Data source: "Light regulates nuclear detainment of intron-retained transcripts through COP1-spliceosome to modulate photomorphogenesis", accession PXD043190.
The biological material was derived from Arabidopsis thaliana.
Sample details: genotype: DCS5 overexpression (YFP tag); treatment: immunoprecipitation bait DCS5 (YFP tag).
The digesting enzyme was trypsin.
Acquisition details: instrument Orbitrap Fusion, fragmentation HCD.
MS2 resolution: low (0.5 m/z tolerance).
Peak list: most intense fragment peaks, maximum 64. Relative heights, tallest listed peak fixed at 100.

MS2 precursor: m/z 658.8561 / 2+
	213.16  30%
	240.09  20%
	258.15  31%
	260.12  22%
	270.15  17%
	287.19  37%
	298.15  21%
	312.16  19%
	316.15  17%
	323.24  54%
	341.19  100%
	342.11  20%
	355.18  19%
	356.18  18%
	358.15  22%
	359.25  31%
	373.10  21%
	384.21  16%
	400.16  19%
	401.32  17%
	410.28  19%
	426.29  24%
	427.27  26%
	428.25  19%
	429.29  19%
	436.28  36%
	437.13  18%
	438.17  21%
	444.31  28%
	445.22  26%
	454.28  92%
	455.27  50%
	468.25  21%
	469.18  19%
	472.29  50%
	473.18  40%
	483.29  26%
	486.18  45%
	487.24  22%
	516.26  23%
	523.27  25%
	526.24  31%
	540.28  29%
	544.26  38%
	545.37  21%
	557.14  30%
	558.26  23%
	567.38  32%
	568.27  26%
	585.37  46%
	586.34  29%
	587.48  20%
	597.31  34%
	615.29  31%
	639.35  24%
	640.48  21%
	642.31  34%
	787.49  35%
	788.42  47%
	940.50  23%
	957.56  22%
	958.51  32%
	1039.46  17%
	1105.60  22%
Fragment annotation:
240.09: b3-18
258.15: b3
260.12: y3
341.19: b4-18 or y4-18
359.25: y4 or b4
444.31: a5
454.28: b5-18
472.29: b5
567.38: b6-18
585.37: b6
642.31: b7
940.50: b11-18 or y11-18
958.51: y11
1039.46: b12-18
Putative IDs:
* GVTTIIGGGDSVAAV (prob. 98%)
Mods: none; Chemical formula: C56H97N15O21; Calculated monoisotopic mass: 1315.6983 Da; Backbone bonds with an ion: 6 of 14; Cleavage: one end was not made by the enzyme; Order not fixed by the main ion series: G1-T3, G8-V12, A13-V15